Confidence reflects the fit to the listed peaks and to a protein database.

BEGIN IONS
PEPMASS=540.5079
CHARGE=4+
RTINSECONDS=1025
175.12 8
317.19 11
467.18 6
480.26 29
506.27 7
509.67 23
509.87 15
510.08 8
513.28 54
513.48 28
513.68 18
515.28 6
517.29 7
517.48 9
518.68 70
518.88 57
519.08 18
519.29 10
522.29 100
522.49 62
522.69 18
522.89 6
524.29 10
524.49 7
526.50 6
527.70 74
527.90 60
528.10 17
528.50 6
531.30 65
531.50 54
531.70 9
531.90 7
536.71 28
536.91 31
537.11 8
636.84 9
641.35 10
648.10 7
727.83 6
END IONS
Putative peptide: HTEHHLHNEQSSK(gg)YAAR
How sure: 60%
Other candidates: nothing close
Measured neutral mass: 2158.002 Da
Peak labels:
- 175.12: y1+
- 317.19: y3+
- 480.26: y4+

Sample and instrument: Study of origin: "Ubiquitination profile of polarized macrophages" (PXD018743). Biological source: Mus musculus. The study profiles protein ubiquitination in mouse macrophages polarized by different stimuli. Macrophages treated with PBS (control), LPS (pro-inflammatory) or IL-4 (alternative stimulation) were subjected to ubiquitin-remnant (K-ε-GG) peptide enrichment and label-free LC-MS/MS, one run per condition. Sample details: material: macrophages; treatment: vehicle (PBS); extract: K-ε-GG ubiquitin remnant peptide enrichment. Digested with trypsin. The spectra come from Q Exactive, and fragmentation was by HCD.